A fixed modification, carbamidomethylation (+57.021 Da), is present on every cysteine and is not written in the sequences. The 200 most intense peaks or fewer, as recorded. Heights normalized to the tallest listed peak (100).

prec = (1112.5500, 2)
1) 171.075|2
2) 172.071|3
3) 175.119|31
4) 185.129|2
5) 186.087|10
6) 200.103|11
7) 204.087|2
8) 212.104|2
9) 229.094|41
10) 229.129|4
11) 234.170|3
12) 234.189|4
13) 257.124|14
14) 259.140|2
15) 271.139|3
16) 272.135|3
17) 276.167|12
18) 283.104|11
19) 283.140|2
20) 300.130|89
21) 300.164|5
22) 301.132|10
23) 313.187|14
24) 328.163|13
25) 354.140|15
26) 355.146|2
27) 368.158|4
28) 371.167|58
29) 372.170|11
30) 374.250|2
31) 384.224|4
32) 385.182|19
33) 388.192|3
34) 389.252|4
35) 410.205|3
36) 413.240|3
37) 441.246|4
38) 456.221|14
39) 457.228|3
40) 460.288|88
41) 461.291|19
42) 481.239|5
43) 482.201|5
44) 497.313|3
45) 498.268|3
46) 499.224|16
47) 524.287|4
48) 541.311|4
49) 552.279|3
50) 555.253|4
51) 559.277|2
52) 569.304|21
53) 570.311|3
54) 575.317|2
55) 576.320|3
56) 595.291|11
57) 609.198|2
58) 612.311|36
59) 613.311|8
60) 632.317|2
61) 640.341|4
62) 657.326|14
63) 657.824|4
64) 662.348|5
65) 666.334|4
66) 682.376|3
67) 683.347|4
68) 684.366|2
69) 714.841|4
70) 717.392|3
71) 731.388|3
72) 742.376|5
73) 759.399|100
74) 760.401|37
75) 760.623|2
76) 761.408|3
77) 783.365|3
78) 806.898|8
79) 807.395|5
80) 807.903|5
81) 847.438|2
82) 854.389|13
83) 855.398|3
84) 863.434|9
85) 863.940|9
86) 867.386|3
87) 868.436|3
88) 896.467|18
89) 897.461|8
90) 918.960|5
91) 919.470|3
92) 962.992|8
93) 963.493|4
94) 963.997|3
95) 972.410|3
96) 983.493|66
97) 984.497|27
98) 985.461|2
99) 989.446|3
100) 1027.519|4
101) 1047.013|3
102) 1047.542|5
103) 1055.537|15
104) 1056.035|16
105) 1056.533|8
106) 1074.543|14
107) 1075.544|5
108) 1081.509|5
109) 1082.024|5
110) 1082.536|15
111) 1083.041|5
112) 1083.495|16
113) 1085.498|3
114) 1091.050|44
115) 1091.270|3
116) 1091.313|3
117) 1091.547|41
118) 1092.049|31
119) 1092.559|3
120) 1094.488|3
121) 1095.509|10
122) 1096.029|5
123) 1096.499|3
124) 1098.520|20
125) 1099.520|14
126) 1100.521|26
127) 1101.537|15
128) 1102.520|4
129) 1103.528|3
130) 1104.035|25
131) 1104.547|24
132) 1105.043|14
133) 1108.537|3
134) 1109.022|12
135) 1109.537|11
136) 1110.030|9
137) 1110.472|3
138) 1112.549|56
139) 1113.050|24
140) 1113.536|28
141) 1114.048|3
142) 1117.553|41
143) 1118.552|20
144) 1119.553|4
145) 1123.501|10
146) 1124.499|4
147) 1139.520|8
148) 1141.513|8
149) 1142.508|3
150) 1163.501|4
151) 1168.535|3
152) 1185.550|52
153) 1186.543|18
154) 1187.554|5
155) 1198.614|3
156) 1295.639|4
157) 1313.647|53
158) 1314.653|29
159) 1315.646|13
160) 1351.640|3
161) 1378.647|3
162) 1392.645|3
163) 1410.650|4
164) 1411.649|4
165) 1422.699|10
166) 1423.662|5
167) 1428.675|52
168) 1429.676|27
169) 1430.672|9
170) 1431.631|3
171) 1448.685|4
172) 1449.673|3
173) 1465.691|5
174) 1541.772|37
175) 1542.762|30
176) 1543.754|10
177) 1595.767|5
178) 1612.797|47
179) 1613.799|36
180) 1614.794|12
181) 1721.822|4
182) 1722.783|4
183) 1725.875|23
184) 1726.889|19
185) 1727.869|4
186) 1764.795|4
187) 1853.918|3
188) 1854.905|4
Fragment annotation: 175.119 (y1 +R), 276.167 (y2 +T), 389.252 (y3 +L), 460.288 (y4 +A), 575.317 (y5 +D), 662.348 (y6 +S), 759.399 (y7 +P), 896.467 (y8 +H), 983.493 (y9 +S), 1098.520 (y10 +D), 1185.550 (y11 +S), 1313.647 (y12 +K), 657.326 (y12^2), 1428.675 (y13 +D), 714.841 (y13^2), 1541.772 (y14 +L), 1612.797 (y15 +A), 806.898 (y15^2), 1725.875 (y16 +L), 863.434 (y16^2), 962.992 (y18^2 +AQ), 1055.537 (y21^2 +GGA), 172.071 (b2 +[Carbamyl]-AG), 229.094 (b3 +G), 300.130 (b4 +A), 371.167 (b5 +A), 499.224 (b6 +Q), 612.311 (b7 +L), 683.347 (b8 +A), 1465.691 (b15), 259.140 (y2-NH3), 742.376 (y7-NH3), 1168.535 (y11-NH3), 1295.639 (y12-H2O), 1410.650 (y13-H2O), 1411.649 (y13-NH3), 1595.767 (y15-NH3), 918.960 (y17-NH3^2), 1047.013 (y21-NH3^2), 482.201 (b6-NH3), 1448.685 (b15-NH3), 272.135 (a4), 1104.035 (p-NH3^2), 1112.549 (p^2), 185.129 (int LA), 186.087 (int GGA), 200.103 (int AQ), 257.124 (int GGAA), 271.139 (int AAQ), 313.187 (int AQL), 328.163 (int GAAQ), 384.224 (int AAQL), 413.240 (int LALD), 301.132 (b4 M+1), 372.170 (b5 M+1), 461.291 (y4 M+1), 613.311 (b7 M+1), 657.824 (y12^2 M+1), 760.401 (y7 M+1), 761.408 (y7 M+2), 807.395 (y15^2 M+1), 807.903 (y15^2 M+2), 863.940 (y16^2 M+1), 963.493 (y18^2 M+1), 963.997 (y18^2 M+2), 984.497 (y9 M+1), 1056.035 (y21^2 M+1), 1056.533 (y21^2 M+2), 1099.520 (y10 M+1), 1113.050 (p^2 M+1), 1186.543 (y11 M+1), 1187.554 (y11 M+2), 1314.653 (y12 M+1), 1315.646 (y12 M+2), 1429.676 (y13 M+1), 1430.672 (y13 M+2), 1542.762 (y14 M+1), 1543.754 (y14 M+2), 1613.799 (y15 M+1), 1614.794 (y15 M+2), 1726.889 (y16 M+1)
First choice: [Carbamyl]-AGGAAQLALDKSDSHPSDALTR
Certainty: 0.99
Alternatives: n/a
PTMs: carbamylation on the N-terminus; Chemical formula: C91H150N30O35; Monoisotopic mass: 2223.0880 Da; Mass error: -1.1 ppm; Source protein: Very long-chain specific acyl-CoA dehydrogenase, mitochondrial (ACADVL, P49748); Protein positions: 41-62; Taxon: Homo sapiens; Precursor neutral mass: 2223.085 Da; Residues whose order the peaks leave open: none

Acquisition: The sample analysed here came from Homo sapiens. Conditions of this sample: material: lung tissue; clinical group: lung squamous cell carcinoma tumor; method: label-free LC-MS/MS, Q Exactive, basic reversed-phase fractionation; fraction: bRPLC fraction 11. Fragmentation | HCD.